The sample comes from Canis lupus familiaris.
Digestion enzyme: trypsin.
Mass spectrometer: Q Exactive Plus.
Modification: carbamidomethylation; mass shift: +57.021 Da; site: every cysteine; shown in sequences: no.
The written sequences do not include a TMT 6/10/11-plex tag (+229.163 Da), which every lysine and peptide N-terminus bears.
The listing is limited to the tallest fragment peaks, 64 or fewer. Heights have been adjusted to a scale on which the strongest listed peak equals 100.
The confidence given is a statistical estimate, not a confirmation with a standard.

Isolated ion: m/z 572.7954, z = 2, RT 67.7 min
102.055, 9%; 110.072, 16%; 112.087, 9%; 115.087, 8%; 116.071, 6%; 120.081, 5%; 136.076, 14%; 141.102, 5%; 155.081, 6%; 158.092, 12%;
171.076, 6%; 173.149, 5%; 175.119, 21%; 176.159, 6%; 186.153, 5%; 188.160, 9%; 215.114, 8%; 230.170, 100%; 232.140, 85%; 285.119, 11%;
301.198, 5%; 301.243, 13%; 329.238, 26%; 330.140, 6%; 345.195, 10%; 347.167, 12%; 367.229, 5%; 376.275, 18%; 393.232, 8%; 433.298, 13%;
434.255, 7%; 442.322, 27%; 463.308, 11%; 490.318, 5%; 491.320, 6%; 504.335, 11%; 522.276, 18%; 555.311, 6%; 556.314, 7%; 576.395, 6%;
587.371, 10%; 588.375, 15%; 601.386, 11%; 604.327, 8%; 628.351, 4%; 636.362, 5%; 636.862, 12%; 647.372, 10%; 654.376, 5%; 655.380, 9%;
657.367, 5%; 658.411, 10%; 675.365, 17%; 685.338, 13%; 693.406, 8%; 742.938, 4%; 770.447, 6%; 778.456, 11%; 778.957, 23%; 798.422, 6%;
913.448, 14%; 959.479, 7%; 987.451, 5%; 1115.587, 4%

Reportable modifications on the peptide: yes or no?
Yes, namely deamidation on N5.

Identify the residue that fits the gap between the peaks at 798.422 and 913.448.
The gap is 115.026, which matches asparagine (N) with deamidation, residue mass 115.027.

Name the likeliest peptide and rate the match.
  YEYLN(deam)GR (confident)

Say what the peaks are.
| m/z | ion |
|---|---|
| 175.12 | y1 |
| 232.14 | y2 |
| 347.17 | y3 |
| 393.23 | b1 |
| 522.28 | b2 |
| 685.34 | b3 |
| 798.42 | b4 |
| 913.45 | b5 |
| 158.09 | y1-NH3 |
| 215.11 | y2-NH3 |
| 330.14 | y3-NH3 |
| 102.06 | E immonium |
| 112.09 | R-NH3 immonium |
| 136.08 | Y immonium |
| 230.17 | tag ion |

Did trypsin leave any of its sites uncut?
No, none.

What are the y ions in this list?
y1, y2 and y3.